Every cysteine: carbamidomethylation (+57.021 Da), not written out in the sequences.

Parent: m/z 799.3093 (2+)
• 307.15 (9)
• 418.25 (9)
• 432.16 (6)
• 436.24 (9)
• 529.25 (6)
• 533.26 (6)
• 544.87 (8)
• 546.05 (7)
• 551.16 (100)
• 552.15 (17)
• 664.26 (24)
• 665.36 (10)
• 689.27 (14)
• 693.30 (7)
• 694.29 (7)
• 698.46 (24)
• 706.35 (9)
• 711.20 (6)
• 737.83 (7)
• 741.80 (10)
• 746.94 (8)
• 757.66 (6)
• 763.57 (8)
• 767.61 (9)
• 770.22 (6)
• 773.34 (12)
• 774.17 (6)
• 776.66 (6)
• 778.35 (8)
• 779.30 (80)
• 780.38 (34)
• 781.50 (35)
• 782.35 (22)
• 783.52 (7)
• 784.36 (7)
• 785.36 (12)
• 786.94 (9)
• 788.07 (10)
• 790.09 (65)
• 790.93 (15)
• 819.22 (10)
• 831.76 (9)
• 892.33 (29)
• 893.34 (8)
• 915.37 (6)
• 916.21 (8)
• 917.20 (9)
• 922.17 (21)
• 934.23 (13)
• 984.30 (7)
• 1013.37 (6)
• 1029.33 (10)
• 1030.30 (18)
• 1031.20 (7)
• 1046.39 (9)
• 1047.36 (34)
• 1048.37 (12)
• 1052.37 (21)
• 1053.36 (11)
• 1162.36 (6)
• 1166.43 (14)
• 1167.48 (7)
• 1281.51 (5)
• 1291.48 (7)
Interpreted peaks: 307.15 = y2, 436.24 = y3, 551.16 = y4, 664.26 = y5, 779.30 = y6, 892.33 = y7, 1052.37 = y8, 1166.43 = y9, 1281.51 = y10, 698.46 = y11^2, 741.80 = y12^2, 432.16 = b4, 819.22 = b7, 934.23 = b8, 1047.36 = b9, 1162.36 = b10, 1291.48 = b11, 533.26 = y4-H2O, 529.25 = b5-NH3, 916.21 = b8-H2O, 917.20 = b8-NH3, 1029.33 = b9-H2O, 1030.30 = b9-NH3, 689.27 = y11-H2O^2 or b6-NH3, 790.09 = parent-H2O^2, 552.15 = y4 13C, 665.36 = y5 13C, 780.38 = y6 13C, 893.34 = y7 13C, 1031.20 = b9-NH3 13C, 1048.37 = b9 13C, 1053.36 = y8 13C, 1167.48 = y9 13C
Peptide call: DSNDNCIDIDECK (confident)
PTMs: only the fixed ones
Formula: C60H96N18O29S2
Monoisotopic mass: 1596.6032 Da
Explained intensity: 68%
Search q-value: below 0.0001
Taxon: Magallana gigas

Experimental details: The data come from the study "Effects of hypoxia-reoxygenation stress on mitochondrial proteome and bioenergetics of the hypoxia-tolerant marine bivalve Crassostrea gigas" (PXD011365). Origin (species): Magallana gigas. The proteins had been digested by trypsin. Low-resolution MS/MS; allow 0.5 m/z on fragment masses.